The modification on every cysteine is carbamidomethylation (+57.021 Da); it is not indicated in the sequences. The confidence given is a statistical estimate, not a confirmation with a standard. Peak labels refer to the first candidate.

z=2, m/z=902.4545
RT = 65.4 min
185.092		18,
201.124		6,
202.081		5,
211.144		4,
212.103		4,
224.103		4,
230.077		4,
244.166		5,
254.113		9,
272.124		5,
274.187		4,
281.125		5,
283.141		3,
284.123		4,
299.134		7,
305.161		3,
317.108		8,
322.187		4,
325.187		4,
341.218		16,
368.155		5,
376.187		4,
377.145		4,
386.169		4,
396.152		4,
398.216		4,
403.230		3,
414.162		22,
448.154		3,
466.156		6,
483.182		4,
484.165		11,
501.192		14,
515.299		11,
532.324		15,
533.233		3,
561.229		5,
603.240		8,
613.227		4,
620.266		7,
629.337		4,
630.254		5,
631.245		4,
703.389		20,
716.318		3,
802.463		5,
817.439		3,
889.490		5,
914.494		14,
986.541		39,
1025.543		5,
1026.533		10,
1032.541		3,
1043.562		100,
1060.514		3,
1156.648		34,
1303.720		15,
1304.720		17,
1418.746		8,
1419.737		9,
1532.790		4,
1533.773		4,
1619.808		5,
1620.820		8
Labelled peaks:
185.092 b2
202.081 SN internal
211.144 PL internal
212.103 NP internal
230.077 ND internal
254.113 b3-H2O
272.124 b3
281.125 PSN-H2O internal
299.134 PSN internal
305.161 y2-NH3
317.108 SND internal
322.187 y2
325.187 NPL internal
368.155 b4-H2O
376.187 DFL internal
377.145 NDF internal
386.169 b4
414.162 PSND internal
483.182 b5-H2O
484.165 b5-NH3
501.192 b5
515.299 y4-NH3
532.324 y4
561.229 PSNDF internal
629.337 y5-NH3
630.254 b6-H2O
703.389 y6
802.463 y7
889.490 y8
986.541 y9
1025.543 y10-H2O
1026.533 y10-NH3
1043.562 y10
1156.648 y11
1303.720 y12
1304.720 y12 iso1
1418.746 y13
1532.790 y14
1619.808 y15
1620.820 y15 iso1
Proposed sequence: SPSNDFLGPSVGNPLFR
Assignment confidence: confident
Modifications: none
Molecular formula: C81H122N22O25
Calculated mass: 1802.8951 Da
Explained intensity: 78%
Source protein: Protein RER1 (LMXM_22_0580, E9AVP0)
Residues the ladder does not order: S1-P2, G12-N13, P14-L15, F16-R17

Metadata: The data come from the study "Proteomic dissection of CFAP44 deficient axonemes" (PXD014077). Sample origin: Leishmania mexicana MHOM/GT/2001/U1103. Conditions of this sample: strain: MHOM/GT/2001/U1103 Cas9 T7; material: flagellar skeletons (axonemes) of promastigotes; genotype: parental (Cas9 T7); extract: detergent- and salt-insoluble flagellar skeleton fraction. The peptides come from proteins digested with trypsin. Tandem mass spectra were obtained on Q Exactive by means of HCD fragmentation.